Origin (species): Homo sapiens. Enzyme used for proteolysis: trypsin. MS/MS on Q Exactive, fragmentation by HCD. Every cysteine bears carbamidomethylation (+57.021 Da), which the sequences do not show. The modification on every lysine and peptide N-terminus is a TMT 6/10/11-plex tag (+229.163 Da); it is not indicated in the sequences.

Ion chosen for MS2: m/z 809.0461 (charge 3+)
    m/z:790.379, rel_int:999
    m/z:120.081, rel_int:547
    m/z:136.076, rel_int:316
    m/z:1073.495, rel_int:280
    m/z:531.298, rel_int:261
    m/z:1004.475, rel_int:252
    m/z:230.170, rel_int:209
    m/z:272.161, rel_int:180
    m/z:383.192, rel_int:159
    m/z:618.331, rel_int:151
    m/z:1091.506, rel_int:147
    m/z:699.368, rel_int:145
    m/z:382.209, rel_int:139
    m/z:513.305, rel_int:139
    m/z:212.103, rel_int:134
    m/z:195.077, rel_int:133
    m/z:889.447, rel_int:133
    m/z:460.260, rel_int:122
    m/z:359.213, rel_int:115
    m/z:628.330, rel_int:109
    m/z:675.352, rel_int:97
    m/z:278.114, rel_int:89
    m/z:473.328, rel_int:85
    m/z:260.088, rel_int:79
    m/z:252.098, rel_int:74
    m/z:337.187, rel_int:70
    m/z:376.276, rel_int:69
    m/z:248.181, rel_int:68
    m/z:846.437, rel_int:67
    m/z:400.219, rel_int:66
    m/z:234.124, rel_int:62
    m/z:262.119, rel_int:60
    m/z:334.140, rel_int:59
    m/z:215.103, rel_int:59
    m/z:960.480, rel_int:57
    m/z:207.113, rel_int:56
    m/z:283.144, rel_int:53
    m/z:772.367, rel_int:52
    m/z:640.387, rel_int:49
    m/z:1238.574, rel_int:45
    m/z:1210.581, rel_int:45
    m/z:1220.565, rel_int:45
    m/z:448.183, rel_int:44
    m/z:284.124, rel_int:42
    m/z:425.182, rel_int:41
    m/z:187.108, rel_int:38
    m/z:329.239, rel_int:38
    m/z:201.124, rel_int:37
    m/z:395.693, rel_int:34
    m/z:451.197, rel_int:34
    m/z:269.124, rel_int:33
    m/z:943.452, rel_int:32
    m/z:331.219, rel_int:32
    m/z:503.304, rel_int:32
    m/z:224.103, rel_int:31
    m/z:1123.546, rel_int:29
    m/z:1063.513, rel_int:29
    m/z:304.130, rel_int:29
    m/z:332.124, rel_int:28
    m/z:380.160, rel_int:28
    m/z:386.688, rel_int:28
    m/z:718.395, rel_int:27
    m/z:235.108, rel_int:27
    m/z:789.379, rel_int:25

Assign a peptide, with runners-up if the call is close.
ETASGDVDSFYNFADIQM(ox)GI
Posterior probability: 0.90

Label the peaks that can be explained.
| m/z | ion |
|---|---|
| 359.21 | b(1) +E |
| 460.26 | b(2) +T |
| 531.30 | b(3) +A |
| 618.33 | b(4) +S |
| 675.35 | b(5) +G |
| 790.38 | b(6) +D |
| 889.45 | b(7) +V |
| 1004.48 | b(8) +D |
| 1091.51 | b(9) +S |
| 1238.57 | b(10) +F |
| 272.16 | y(3)-CH4SO |
| 400.22 | y(4)-CH4SO |
| 513.31 | y(5)-CH4SO |
| 628.33 | y(6)-CH4SO |
| 699.37 | y(7)-CH4SO |
| 846.44 | y(8)-CH4SO |
| 960.48 | y(9)-CH4SO |
| 1123.55 | y(10)-CH4SO |
| 772.37 | b(6)-H2O |
| 1073.50 | b(9)-H2O |
| 1220.57 | b(10)-H2O |
| 331.22 | a(1) |
| 503.30 | a(3) |
| 1063.51 | a(9) |
| 1210.58 | a(10) |
| 187.11 | int DV-CO |
| 207.11 | int SF-CO |
| 215.10 | int DV |
| 234.12 | int NF-CO |
| 235.11 | int SF |
| 260.09 | int SGD |
| 262.12 | int NF |
| 278.11 | int YN |
| 334.14 | int FAD |
| 425.18 | int FYN |
| 448.18 | int NFAD |
| 120.08 | imm F |
| 136.08 | imm Y |
| 230.17 | intact tag |

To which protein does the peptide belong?
Protein XRP2 (RP2, O75695), residues 331 to 350.

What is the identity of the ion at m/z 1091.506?
The ion b(9) gives the peak at m/z 1091.506; it corresponds to the first 9 residues (ETASGDVDS), charge 1+.

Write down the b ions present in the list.
b1, b2, b3, b4, b5, b6, b7, b8, b9 and b10.